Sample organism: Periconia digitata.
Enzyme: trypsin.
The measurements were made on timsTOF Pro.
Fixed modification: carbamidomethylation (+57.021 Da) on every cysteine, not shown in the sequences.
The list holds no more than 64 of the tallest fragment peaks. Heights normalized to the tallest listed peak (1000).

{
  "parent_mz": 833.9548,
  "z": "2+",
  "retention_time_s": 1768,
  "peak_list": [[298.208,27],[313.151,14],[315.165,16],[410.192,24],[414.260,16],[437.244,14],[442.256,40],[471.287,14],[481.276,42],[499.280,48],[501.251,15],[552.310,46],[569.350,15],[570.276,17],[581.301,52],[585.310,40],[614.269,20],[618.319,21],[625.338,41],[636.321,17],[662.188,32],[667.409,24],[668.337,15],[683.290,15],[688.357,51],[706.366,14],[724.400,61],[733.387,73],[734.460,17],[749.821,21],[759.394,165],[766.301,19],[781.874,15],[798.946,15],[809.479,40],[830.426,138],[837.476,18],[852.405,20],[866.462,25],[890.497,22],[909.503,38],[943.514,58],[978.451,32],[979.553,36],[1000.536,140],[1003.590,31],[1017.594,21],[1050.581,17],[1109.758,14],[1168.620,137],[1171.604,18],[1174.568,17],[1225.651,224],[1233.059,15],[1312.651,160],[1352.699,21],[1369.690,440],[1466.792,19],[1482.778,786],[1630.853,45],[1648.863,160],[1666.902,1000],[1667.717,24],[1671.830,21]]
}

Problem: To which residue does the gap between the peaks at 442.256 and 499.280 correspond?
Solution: Between the peaks lies a gap of 57.024, matching glycine (G), for which the residue mass is 57.021.

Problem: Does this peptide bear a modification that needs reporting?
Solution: None.

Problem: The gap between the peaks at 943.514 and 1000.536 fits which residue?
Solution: The difference is 57.022, which corresponds to glycine (G), residue mass 57.021.

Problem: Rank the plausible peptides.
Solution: AIIGSGPAGLAAADQLNK
Match confidence: 99%

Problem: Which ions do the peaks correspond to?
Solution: 688.357 [y6]; 759.394 [y7]; 830.426 [y8]; 943.514 [y9]; 1000.536 [y10]; 1168.620 [y12]; 1225.651 [y13]; 1312.651 [y14]; 1369.690 [y15]; 1482.778 [y16]; 298.208 [b3]; 442.256 [b5]; 499.280 [b6]; 724.400 [b9]; 837.476 [b10]; 979.553 [b12]; 1050.581 [b13]; 1352.699 [y15-17]; 733.387 [y16-17(2+)]; 481.276 [b6-18]; 890.497 [b11-18]; 471.287 [a6]; 809.479 [a10]; 1666.902 [precursor]; 315.165 [internal IGSG]

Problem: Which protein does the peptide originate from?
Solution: Glutamate synthase [NADH] (PDIGIT_LOCUS4190, A0A9W4UBD5), residues 1772 to 1789.